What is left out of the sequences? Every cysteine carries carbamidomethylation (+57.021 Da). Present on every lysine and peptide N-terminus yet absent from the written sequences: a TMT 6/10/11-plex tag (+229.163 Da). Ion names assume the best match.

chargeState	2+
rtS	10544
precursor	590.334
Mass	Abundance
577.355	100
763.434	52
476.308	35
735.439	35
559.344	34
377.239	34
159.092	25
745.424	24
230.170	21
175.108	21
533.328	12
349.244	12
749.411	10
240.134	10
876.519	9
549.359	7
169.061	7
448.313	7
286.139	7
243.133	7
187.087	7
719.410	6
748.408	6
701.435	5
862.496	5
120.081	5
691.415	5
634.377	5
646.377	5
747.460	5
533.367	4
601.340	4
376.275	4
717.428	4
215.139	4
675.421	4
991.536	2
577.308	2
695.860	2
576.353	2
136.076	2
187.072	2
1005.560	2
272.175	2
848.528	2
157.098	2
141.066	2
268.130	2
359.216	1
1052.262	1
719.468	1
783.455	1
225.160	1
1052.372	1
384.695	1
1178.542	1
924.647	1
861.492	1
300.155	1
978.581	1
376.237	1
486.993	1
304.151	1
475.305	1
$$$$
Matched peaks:
- F immonium, 120.081
- y2-H2O, 157.098
- W immonium, 159.092
- int. EG-H2O, 169.061
- y2, 175.108
- int. EG, 187.072
- int. IE-CO, 215.139
- tag ion, 230.170
- int. IE, 243.133
- y3-H2O, 286.139
- int. IEG, 300.155
- y3, 304.151
- a1, 349.244
- b1, 377.239
- a2, 448.313
- b2, 476.308
- a3, 549.359
- b3-H2O, 559.344
- b3, 577.355
- a4, 735.439
- b4-H2O, 745.424
- b4, 763.434
- a5, 848.528
- b5, 876.519
- b6, 1005.560
Likeliest peptide: FVTWIEGV - 0.99
Elemental formula: C55[13C]4H87N10[15N]O14
Monoisotopic mass: 1178.6539 Da
Share of listed intensity explained: 77%
Bond coverage: 6 of 7
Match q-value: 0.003
Organism: Homo sapiens
Measured neutral mass: 1178.653 Da
Termini: one end was not made by the enzyme

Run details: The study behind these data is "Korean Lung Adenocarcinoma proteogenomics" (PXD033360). This sample is of Homo sapiens origin. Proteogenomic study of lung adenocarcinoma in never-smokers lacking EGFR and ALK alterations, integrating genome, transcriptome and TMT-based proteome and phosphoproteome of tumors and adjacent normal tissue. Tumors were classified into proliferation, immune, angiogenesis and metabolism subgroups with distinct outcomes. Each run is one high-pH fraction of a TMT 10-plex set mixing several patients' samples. Protease used: trypsin. Instrument: Q Exactive (fragmentation by HCD).